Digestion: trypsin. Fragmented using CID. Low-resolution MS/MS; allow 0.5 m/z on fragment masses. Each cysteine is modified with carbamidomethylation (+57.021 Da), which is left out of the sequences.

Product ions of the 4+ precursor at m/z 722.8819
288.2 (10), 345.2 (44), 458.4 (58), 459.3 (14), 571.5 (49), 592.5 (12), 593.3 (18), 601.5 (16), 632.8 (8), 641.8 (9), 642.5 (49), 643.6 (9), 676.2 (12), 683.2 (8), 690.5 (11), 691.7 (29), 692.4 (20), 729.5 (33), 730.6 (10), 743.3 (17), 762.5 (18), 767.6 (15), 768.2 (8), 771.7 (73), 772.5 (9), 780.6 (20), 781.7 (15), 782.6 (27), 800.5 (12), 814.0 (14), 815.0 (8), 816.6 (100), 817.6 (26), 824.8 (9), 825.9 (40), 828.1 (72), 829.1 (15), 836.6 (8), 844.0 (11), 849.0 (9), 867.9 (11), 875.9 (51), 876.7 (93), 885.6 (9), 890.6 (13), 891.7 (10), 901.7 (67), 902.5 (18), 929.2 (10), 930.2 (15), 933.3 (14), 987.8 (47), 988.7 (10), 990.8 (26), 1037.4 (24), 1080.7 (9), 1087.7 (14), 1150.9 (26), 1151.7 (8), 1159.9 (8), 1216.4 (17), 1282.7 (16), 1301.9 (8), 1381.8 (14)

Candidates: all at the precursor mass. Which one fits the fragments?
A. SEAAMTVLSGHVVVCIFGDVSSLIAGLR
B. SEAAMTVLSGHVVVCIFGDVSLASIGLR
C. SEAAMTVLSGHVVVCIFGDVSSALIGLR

Choose C, SEAAMTVLSGHVVVCIFGDVSSALIGLR.

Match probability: 99%
Explained peaks: 345.2: y(3) | 458.4: y(4) | 571.5: y(5) | 642.5: y(6) | 729.5: y(7) | 816.6: y(8) | 1087.7: y(11) | 800.5: y(23)+++ | 890.6: b(9) | 592.5: b(12)++ | 1282.7: b(13) | 641.8: b(13)++ | 1381.8: b(14) | 691.7: b(14)++ | 771.7: b(15)++ | 828.1: b(16)++ | 901.7: b(17)++ | 930.2: b(18)++ | 987.8: b(19)++ | 1037.4: b(20)++ | 1080.7: b(21)++ | 1159.9: b(23)++ | 1216.4: b(24)++ | 762.5: b(15)-H2O++ | 288.2: b(3) or y(2) | 459.3: y(4) iso1 | 643.6: y(6) iso1 | 730.6: y(7) iso1 | 817.6: y(8) iso1